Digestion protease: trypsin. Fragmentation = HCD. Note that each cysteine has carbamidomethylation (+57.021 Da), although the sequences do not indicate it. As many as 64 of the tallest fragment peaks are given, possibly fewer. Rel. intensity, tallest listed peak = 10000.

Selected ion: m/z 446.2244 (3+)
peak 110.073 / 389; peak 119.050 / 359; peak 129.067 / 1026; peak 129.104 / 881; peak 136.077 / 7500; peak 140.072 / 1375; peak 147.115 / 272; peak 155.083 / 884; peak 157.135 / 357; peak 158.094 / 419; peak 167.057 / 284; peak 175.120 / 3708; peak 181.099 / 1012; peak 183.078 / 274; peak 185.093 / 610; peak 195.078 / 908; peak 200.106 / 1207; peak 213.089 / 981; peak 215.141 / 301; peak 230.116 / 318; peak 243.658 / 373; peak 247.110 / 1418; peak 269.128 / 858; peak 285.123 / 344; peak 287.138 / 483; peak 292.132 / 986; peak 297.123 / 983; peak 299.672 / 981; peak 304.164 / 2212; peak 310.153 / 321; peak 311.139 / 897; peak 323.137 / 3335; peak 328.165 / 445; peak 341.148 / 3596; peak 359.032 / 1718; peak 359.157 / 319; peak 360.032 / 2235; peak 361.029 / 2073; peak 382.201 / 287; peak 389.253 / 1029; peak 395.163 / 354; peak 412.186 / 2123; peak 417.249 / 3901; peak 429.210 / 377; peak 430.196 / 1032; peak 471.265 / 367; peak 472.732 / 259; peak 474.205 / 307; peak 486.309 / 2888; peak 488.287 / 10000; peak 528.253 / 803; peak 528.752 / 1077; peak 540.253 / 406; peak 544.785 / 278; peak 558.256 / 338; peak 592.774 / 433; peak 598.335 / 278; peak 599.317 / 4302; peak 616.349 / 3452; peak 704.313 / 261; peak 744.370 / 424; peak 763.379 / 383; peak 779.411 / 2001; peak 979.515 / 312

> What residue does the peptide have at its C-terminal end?
It is arginine (R).

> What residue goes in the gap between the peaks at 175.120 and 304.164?
The peaks are 129.044 apart, matching glutamate (E) with residue mass 129.043.

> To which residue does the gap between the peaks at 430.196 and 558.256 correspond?
They sit 128.060 apart, and that matches glutamine (Q) (residue mass 128.059).

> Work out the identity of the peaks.
immonium Y at 136.077; y1-NH3+ at 158.094; y1+ at 175.120; QA internal at 200.106; b2-H2O+ at 213.089; TQ internal at 230.116; y2-NH3+ at 287.138; QY internal at 292.132; y5-H2O++ at 299.672; y2+ at 304.164; QAQ internal at 328.165; b3-H2O+ at 341.148; b3+ at 359.157; b4-H2O+ at 412.186; y3+ at 417.249; TQAQ internal at 429.210; b4+ at 430.196; y4-NH3+ at 471.265; y4+ at 488.287; y9-H2O++ at 544.785; b5+ at 558.256; y5-H2O+ at 598.335; y5-NH3+ at 599.317; y5+ at 616.349; y6+ at 779.411

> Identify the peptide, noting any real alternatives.
ETQAQYQALER, probability 0.99

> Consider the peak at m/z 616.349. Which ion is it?
m/z 616.349 represents y5+, namely the last 5 residues (QALER), charge 1+.

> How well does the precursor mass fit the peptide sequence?
The theoretical m/z is 446.2212, which gives an error of +7.1 ppm.

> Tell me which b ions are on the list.
b3, b4 and b5.

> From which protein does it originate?
Neurabin-2 (PPP1R9B, Q96SB3), residues 743 to 753.